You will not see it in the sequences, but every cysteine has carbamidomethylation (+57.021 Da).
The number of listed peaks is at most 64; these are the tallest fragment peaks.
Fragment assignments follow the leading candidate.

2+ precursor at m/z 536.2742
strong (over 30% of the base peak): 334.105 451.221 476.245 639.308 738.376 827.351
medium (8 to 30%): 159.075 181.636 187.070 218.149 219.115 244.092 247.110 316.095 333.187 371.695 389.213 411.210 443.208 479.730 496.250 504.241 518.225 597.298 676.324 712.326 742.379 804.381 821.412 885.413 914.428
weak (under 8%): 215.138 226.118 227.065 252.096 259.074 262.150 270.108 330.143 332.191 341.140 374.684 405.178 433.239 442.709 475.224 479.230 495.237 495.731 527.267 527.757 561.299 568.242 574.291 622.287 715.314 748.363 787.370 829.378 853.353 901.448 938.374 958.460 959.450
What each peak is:
mz,ion
218.149,y2 +AK
433.239,y4 +SQ
561.299,y5 +Q
676.324,y6 +D
804.381,y7 +Q
451.221,y8^2 +P
958.460,y9 +G
479.730,y9^2
639.308,b6
442.709,y8-17^2
622.287,b6-17
527.267,precursor-18^2
527.757,precursor-17^2
What it could be:
#1 LGPQDQSQAK [0.99]
Formula: C44H74N14O17
Calculated monoisotopic mass: 1070.5356 Da
Error: -1.7 ppm
Species: Saccharomyces cerevisiae
Residues whose order the peaks leave open: S7-Q8, A9-K10
Further peaks fit a co-eluting peptide: GEM(ox)VYSGNAK (2+), giving b2 187.070, y3 332.191, b3 334.105, y4 389.213, y5 476.245, y7 738.376, y8 885.413

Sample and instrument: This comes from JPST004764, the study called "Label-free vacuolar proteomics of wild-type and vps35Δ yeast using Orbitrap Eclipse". Sample origin: Saccharomyces cerevisiae. Sample conditions: strain: BY4741; material: isolated vacuoles; genotype: vps35 deletion; time: stationary phase. Digestion was done with trypsin. Peptides were fragmented with HCD and the spectra were recorded on Orbitrap Eclipse.